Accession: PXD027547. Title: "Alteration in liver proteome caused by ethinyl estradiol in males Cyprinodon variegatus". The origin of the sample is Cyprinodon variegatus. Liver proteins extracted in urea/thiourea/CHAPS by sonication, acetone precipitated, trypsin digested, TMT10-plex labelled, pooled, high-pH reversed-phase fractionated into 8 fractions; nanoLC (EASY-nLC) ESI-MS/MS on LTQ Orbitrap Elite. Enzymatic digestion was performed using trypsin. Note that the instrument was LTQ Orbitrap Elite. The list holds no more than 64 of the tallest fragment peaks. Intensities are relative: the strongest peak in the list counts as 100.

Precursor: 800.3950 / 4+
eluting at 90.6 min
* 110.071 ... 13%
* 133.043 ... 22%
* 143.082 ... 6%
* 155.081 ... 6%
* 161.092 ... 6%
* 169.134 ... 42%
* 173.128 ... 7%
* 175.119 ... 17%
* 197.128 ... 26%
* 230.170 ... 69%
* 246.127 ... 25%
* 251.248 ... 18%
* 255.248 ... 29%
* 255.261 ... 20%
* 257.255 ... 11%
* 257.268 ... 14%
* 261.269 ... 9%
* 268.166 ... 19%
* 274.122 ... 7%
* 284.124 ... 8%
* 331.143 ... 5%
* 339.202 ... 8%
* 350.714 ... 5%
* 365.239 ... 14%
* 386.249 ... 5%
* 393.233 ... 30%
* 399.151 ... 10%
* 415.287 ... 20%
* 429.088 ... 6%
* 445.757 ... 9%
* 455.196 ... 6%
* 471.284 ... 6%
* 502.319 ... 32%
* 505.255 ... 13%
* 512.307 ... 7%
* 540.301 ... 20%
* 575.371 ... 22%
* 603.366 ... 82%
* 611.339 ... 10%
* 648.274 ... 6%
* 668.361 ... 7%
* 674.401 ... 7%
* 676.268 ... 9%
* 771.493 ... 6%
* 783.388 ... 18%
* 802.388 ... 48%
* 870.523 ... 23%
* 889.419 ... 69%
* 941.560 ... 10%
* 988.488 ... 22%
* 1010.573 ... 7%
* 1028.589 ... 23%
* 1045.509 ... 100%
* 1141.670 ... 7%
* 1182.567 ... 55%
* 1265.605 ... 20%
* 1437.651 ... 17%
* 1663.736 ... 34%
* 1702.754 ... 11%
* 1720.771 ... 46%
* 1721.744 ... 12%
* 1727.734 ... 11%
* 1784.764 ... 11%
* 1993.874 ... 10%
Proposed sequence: TSGK(tmt)PVAASLC(cam)IGP(ox)EGDMHGVSPAEC(cam)AVR [0.50] / TSGK(tmt)PVAASLC(cam)IGPEGDM(ox)HGVSPAEC(cam)AVR [0.50]
Explained peaks (best match): 1045.509 [y10] | 603.366 [b4] | 230.170 [intact tag] | 889.419 [y8] | 1182.567 [y11] | 802.388 [y7] | 169.134 [int(PV-CO)] | 502.319 [int(SGK(tmt))] | 197.128 [int(PV)] | 246.127 [int(LC(cam)-CO)] | 870.523 [b7] | 1028.589 [b9] | 133.043 [immonium C(cam)] | 575.371 [a4] | 988.488 [y9] | 415.287 [int(GK(tmt))] | 268.166 [int(PVA)] | 175.119 [y1] | 110.071 [immonium H] | 505.255 [y4] | 1727.734 [y16] | 1784.764 [y17] | 941.560 [b8] | 339.202 [int(PVAA)] | 274.122 [int(LC(cam))] | 1010.573 [b9-H2O] | 1141.670 [b10] | 161.092 [a2] | 471.284 [b8(2+)] | 143.082 [int(AA)] | 350.714 [b5(2+)] | 331.143 [int(C(cam)IG)]